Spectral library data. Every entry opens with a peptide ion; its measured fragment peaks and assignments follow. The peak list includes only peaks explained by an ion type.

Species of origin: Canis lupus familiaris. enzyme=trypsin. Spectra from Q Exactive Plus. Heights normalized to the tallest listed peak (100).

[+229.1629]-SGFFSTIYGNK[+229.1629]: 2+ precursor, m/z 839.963
120.081  14 "imm. F"
136.076  11 "imm. Y"
230.170  100 "tag ion"
289.207  7 "a1"
317.203  15 "b1"
374.223  12 "b2"
376.276  33 "y1"
490.316  6 "y2"
493.297  15 "a3"
521.292  20 "b3"
547.340  19 "y3"
640.366  5 "a4"
668.361  12 "b4"
710.404  23 "y4"
755.392  12 "b5"
823.491  7 "y5"
828.448  5 "a6"
830.956  6 "p-H2O++"
831.460  9 "p-H2O++ isotope"
856.441  15 "b6"
924.540  6 "y6"
951.511  4 "b7-H2O"
969.520  12 "b7"
1011.571  9 "y7"
1132.585  7 "b8"
1158.643  7 "y8"
Probability: 99%

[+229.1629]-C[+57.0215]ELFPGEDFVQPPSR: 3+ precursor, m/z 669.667
101.072  9 "imm. Q"
102.056  9 "imm. E"
120.081  100 "imm. F"
155.081  12 "internal PG"
175.119  15 "y1"
230.170  49 "tag ion"
284.125  10 "internal PGE"
359.204  7 "y3"
390.201  6 "b1"
399.151  18 "internal PGED"
439.229  8 "y4-NH3"
456.257  33 "y4"
491.249  5 "a2"
519.243  25 "b2"
567.291  5 "y5-NH3"
584.314  11 "y5"
604.331  7 "a3"
632.327  32 "b3"
683.380  12 "y6"
751.396  8 "a4"
761.388  5 "b4-H2O"
779.395  27 "b4"
830.450  9 "y7"
945.472  7 "y8"
1131.541  6 "y10"
1177.542  8 "b8"
1228.596  5 "y11"
Probability: 99%

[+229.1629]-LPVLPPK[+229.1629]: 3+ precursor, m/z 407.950
169.133  5 "internal PV-CO"
197.128  4 "internal PV"
230.170  57 "tag ion"
237.168  24 "y2++"
285.695  33 "y3++"
315.260  18 "a1"
343.254  67 "b1"
376.276  57 "y1"
440.307  19 "b2"
473.329  100 "y2"
511.381  22 "a3"
539.376  69 "b3"
552.371  2 "y3-H2O"
570.382  22 "y3"
624.465  7 "a4"
652.459  19 "b4"
Probability: 99%